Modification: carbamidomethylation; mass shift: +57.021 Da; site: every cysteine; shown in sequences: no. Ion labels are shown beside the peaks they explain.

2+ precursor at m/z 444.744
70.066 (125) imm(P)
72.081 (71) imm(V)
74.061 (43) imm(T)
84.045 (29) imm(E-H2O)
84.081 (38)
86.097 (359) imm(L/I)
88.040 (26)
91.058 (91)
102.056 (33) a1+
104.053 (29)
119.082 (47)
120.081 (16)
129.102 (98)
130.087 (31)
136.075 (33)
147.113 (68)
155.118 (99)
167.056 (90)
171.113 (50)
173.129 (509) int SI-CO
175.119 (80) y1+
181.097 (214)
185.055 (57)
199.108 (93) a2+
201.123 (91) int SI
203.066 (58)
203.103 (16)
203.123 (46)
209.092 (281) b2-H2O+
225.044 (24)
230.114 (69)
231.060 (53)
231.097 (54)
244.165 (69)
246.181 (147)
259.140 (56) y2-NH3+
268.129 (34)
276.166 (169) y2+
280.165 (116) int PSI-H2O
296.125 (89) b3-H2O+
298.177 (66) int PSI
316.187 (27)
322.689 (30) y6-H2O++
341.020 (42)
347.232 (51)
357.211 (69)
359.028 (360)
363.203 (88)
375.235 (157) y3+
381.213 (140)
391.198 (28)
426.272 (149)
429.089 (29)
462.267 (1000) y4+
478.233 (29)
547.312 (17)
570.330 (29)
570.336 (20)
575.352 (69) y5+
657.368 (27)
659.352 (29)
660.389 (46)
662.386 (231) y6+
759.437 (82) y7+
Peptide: EPSISVTR (99%)
Modifications: none
Chemical formula: C37H65N11O14
Calculated monoisotopic mass: 887.4712 Da

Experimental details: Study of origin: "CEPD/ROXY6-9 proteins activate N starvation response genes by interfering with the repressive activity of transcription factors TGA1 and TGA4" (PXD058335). The biological source of the sample is Arabidopsis thaliana. The sample: strain: Col-0; material: root; treatment: biotin 150 µM, 1 h; extract: streptavidin pull-down of biotinylated proteins. Protease used: trypsin. Mass spectrometer used: Q Exactive HF. Fragment peaks have been charge-reduced to 1+ wherever their charge could be determined.